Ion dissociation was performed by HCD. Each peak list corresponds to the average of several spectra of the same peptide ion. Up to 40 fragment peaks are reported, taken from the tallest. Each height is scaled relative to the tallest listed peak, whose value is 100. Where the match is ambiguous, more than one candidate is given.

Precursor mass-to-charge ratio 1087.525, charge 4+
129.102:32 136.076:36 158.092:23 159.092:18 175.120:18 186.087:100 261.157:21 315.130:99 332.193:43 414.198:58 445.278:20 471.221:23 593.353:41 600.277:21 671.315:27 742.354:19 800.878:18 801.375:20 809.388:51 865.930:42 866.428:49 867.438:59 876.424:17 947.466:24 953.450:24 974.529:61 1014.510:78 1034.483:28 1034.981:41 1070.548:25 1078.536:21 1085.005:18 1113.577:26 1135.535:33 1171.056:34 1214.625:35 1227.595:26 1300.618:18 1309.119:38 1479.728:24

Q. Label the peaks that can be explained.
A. 261.157: y2, 332.193: y3, 445.278: y4, 867.438: y8, 1014.510: y9, 1113.577: y10, 1214.625: y11, 1034.483: y18++, 1085.005: y19++, 1135.535: y20++, 1171.056: y21++, 1227.595: y22++, 1309.119: y23++, 1479.728: y26++, 186.087: b2, 315.130: b3, 414.198: b4, 600.277: b5, 671.315: b6, 742.354: b7, 809.388: b15++, 865.930: b16++, 947.466: b17++, 129.102: y1-H2O, 1300.618: b12-H2O, 800.878: b15-NH3++, 158.092: a2, 136.076: Imm-Y, 159.092: Imm-W, 801.375: b15-NH3++ 13C, 866.428: b16++ 13C, 1034.981: y18++ 13C

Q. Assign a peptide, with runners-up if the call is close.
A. NAEVWAAGLKYDANNIYLATTYSETQNMTVFGNNHIANK
Probability: 99%
Competing matches: none in contention

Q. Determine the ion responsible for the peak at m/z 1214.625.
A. m/z 1214.625 is identified as y11, representing the last 11 residues (TVFGNNHIANK), charge 1+.

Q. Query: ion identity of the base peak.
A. The peak at m/z 186.087 is b2: the first 2 residues (NA), charge 1+.